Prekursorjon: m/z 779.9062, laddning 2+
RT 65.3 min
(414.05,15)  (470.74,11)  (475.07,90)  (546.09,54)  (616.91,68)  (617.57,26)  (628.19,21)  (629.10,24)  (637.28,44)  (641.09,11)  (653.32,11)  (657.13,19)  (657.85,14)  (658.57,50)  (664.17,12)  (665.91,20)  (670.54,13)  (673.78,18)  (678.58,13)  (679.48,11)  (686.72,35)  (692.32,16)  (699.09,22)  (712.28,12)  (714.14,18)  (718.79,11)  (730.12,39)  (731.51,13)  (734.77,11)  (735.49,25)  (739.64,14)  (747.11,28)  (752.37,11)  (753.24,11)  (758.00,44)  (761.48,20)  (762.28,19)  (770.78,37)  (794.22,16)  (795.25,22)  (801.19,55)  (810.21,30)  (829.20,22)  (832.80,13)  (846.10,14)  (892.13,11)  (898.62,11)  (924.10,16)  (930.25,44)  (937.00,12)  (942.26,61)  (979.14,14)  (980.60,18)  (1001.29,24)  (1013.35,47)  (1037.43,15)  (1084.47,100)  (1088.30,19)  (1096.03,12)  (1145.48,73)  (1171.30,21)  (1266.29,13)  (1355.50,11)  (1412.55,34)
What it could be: {"ADVQGSAEALAASLQK": "99%"}
Elemental formula: C65H111N19O25
Error: -1.3 ppm
Order not fixed by the main ion series: A1-D2, L14-Q15
Annotation: 1084.47 b12+; 475.07 y4+; 1145.48 y12+; 616.91 y6+; 942.26 b10+; 801.19 y8+; 546.09 y5+; 1013.35 b11+; 758.00 b8+; 930.25 y9+; 637.28 y13++; 730.12 y7+; 770.78 parent-H2O++; 686.72 y14++; 1412.55 b15+; 629.10 b7+; 1001.29 y10+; 829.20 b9+; 1171.30 b13+; 1088.30 y11+; 414.05 b4+; 712.28 y7-H2O+; 1355.50 y14-NH3+

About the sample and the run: Digested with trypsin. Acquisition details: instrument Orbitrap Fusion Lumos, fragmentation CID. Fragment masses are of low resolution, good to about 0.5 m/z.